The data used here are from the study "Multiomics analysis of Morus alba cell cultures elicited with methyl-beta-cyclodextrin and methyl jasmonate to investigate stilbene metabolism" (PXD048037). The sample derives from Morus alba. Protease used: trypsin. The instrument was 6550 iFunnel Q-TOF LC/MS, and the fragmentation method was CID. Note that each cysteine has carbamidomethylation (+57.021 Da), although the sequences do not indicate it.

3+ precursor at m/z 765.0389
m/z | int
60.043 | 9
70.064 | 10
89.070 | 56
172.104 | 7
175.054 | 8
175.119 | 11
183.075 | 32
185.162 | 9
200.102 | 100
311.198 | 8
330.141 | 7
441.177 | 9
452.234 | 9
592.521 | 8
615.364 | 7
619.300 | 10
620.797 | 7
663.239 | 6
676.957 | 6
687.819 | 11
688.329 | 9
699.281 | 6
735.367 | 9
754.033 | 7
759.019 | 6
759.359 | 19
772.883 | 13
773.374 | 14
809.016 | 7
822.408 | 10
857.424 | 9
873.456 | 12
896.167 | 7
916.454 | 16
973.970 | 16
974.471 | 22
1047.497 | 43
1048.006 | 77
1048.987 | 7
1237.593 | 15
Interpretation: AQFDSTVGIHPSAAEEFVTMR
Certainty: high, 90%
Other contenders: none
Modifications: none; Monoisotopic mass: 2292.0845 Da; Bonds covered: 9 of 20; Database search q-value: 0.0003; From protein: Glutathione reductase (GR, A0A6G8IU05); Location: 460-480; Observed mass: 2292.095 Da
Peak labels: 175.119 (y1 +R); 1237.593 (y11); 619.300 (y11^2); 687.819 (y12^2 +H); 772.883 (y14^2 +GI); 822.408 (y15^2 +V); 916.454 (y17^2 +ST); 973.970 (y18^2 +D); 1047.497 (y19^2 +F); 200.102 (b2 +AQ); 620.797 (b12^2); 735.367 (y13-H2O^2); 183.075 (b2-NH3); 330.141 (b3-NH3); 759.019 (precursor-H2O^3); 759.359 (precursor-NH3^3); 60.043 (imm. S); 70.064 (imm. P); 974.471 (y18^2 M+1); 1048.006 (y19^2 M+1)